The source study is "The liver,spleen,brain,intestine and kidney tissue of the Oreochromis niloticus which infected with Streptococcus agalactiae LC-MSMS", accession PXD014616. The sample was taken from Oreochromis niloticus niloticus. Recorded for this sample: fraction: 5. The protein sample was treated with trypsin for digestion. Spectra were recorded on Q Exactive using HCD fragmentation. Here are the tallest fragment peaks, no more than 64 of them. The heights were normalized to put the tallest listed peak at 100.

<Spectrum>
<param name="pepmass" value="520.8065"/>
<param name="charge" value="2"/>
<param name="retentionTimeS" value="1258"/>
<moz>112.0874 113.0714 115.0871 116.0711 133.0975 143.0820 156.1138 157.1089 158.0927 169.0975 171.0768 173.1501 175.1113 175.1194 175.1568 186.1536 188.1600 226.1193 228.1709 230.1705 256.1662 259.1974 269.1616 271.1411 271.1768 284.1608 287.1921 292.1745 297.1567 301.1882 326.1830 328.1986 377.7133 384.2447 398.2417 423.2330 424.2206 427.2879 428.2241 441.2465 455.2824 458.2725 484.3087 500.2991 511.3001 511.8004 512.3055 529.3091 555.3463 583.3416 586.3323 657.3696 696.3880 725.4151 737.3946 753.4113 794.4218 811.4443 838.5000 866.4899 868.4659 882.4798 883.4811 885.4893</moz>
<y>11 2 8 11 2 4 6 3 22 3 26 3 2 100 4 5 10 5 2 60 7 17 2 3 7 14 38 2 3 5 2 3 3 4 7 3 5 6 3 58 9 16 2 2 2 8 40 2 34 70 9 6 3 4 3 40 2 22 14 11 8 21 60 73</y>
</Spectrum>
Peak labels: 175.12 = y1, 583.34 = b5, 230.17 = cleaved tag, 441.25 = y4-NH3, 753.41 = b7, 512.31 = b4, 287.19 = b1, 555.35 = a5, 171.08 = internal-P[Oxidation]G, 158.09 = y1-NH3, 259.20 = a1, 458.27 = y4, 284.16 = internal-P[Oxidation]GL, 838.50 = a8, 866.49 = b8, 112.09 = imm R-NH3, 586.33 = y6, 455.28 = b3, 511.80 = prec-H2O^2, 271.18 = y2-NH3, 657.37 = y7, 427.29 = a3, 226.12 = internal-PAG, 143.08 = internal-P[Oxidation]G-CO, 725.42 = a7, 384.24 = b2, 737.39 = y8-NH3, 297.16 = internal-PAGA, 169.10 = internal-PA, 377.71 = y8^2, 328.20 = y3-NH3, 157.11 = y1-H2O, 696.39 = b6, 484.31 = a4, 529.31 = y5
Plausible peptides:
1. [TMT6plex]-GPAGAP[Oxidation]GLR	90%
Mods: a TMT 6/10/11-plex tag on the N-terminus and oxidation on P6 | Chemical formula: C42[13C]4H78N13[15N]O13 | Monoisotopic mass: 1039.5977 Da | Share of listed intensity explained: 70% | Bonds covered: 8 of 8 | Neutral mass: 1039.598 Da | Order not shown by the fragments: none